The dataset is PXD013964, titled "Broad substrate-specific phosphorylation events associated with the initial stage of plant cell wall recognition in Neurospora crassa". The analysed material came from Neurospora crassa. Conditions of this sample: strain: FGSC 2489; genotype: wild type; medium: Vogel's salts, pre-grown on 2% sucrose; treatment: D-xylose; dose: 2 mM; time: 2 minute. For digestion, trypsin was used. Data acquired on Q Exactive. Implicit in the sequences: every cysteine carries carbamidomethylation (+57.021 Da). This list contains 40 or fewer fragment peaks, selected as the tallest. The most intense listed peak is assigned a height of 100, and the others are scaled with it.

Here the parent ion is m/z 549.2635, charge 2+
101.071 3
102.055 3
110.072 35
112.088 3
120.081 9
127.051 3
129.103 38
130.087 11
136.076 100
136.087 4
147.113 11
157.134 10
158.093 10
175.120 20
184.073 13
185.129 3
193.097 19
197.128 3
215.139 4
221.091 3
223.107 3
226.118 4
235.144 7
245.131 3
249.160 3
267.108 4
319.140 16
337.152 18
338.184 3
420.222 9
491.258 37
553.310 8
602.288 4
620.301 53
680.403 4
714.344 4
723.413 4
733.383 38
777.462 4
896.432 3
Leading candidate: GSGYIEASTGR, secure
Elemental formula: C45H72N14O18
Precursor error: -2.2 ppm
Matched intensity: 59%
Cleavages seen: 5 of 10
Stretches of unproven order: G1-Y4, S8-G10
Explained peaks:
101.071 3 none
102.055 3 imm. E
110.072 35 none
112.088 3 imm. R-NH3
120.081 9 none
127.051 3 b2-H2O
129.103 38 none
130.087 11 none
136.076 100 imm. Y
136.087 4 none
147.113 11 none
157.134 10 none
158.093 10 y1-NH3
175.120 20 y1
184.073 13 b3-H2O
185.129 3 none
193.097 19 int GY-CO
197.128 3 none
215.139 4 none
221.091 3 int GY
223.107 3 none
226.118 4 none
235.144 7 none
245.131 3 none
249.160 3 none
267.108 4 none
319.140 16 none
337.152 18 none
338.184 3 none
420.222 9 y4
491.258 37 y5
553.310 8 none
602.288 4 y6-H2O
620.301 53 y6
680.403 4 none
714.344 4 none
723.413 4 none
733.383 38 y7
777.462 4 none
896.432 3 none